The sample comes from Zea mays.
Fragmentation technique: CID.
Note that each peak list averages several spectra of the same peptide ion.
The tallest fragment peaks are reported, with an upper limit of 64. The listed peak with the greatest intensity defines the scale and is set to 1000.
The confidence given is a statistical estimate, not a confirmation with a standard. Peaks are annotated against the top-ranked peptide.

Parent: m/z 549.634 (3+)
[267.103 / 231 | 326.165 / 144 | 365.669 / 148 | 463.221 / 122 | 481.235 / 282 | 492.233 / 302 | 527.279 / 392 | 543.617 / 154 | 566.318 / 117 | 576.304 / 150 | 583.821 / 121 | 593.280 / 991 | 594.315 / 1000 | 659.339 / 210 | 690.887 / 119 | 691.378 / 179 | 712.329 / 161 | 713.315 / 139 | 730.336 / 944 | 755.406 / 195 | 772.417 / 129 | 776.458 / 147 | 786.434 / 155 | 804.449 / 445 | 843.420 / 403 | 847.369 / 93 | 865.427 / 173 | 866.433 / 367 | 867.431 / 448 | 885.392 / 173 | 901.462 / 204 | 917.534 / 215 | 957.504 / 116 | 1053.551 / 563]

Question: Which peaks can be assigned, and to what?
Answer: 267.103 -> b(2) | 365.669 -> y(6)++ | 463.221 -> b(4)-H2O | 481.235 -> b(4) | 492.233 -> y(4) | 527.279 -> y(9)++ | 543.617 -> precursor-H2O+++ | 566.318 -> a(5) | 576.304 -> b(5)-H2O | 583.821 -> y(10)++ | 593.280 -> y(5) | 594.315 -> b(5) | 690.887 -> y(12)++ | 691.378 -> y(12)++ 13C | 712.329 -> y(6)-H2O | 713.315 -> y(6)-NH3 | 730.336 -> y(6) | 755.406 -> y(13)++ | 776.458 -> a(7) | 786.434 -> b(7)-H2O | 804.449 -> b(7) | 843.420 -> y(7) | 917.534 -> b(8) | 1053.551 -> y(9)

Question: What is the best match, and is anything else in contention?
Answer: HETILPLLHTSTER
Probability: 99%

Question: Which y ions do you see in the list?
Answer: y4, y5, y6, y7, y9, y10, y12 and y13.

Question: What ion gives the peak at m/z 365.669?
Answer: Identity of m/z 365.669: y(6)++ - the last 6 residues (HTSTER), charge 2+.

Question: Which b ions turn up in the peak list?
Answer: b2, b4, b5, b7 and b8.

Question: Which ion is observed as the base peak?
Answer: The signal at m/z 594.315 is annotated b(5): the first 5 residues (HETIL), charge 1+.